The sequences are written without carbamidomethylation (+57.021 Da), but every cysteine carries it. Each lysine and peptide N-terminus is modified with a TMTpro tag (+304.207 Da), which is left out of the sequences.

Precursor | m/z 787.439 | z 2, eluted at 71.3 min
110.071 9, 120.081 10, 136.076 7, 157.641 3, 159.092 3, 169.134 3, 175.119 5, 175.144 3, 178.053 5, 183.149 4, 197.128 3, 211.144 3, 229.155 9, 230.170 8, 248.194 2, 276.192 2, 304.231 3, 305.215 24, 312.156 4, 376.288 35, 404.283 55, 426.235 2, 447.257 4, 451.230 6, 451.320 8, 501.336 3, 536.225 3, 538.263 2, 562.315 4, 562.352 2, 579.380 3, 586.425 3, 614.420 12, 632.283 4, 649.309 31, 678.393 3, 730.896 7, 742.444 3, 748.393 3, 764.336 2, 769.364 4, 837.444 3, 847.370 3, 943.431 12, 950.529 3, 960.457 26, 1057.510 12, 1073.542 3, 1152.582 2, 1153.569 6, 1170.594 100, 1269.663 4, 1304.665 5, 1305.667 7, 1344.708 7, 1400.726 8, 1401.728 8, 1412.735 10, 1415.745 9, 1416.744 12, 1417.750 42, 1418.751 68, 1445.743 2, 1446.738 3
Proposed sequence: VPIPVDRSCGGL
P(correct): 0.90
Formula: C62[13C]7H117N17[15N]2O20S; Monoisotopic mass: 1572.8619 Da; Matched intensity: 51%; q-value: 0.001; From protein: Glycerol-3-phosphate dehydrogenase, mitochondrial (Gpd2, Q64521); Position in protein: 716-727; Measured neutral mass: 1572.863 Da
Annotated peaks: 1170.594 -> y11, 404.283 -> b1, 376.288 -> a1, 649.309 -> y6, 960.457 -> y9, 305.215 -> tag ion, 614.420 -> b3, 943.431 -> y9-NH3, 1153.569 -> y11-NH3, 183.149 -> int PI-CO, 632.283 -> y6-NH3, 312.156 -> int PVD, 211.144 -> int PI, 586.425 -> a3, 169.134 -> int PV-CO, 1073.542 -> y10, 678.393 -> int PIPVDR, 197.128 -> int PV, 501.336 -> b2, 764.336 -> y7, 1152.582 -> y11-H2O

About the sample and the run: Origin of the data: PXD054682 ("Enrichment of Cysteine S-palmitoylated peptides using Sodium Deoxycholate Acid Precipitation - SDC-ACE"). Organisms in this study: Acyrthosiphon pisum and Mus musculus. Sample conditions: material: tissue membrane protein fraction (pooled TMT mix of six tissues); tmt channels: kidney, heart, brain, liver, brown adipose tissue, white adipose tissue (2 replicates each), tissue mixture; extract: SDC-ACE enriched de-palmitoylated peptides; method: TMTpro labelling, high pH RP fractionation, Orbitrap Exploris 480, HCD; fraction: high pH fraction 05. The protein sample was treated with trypsin for digestion. Fragmentation mode: HCD.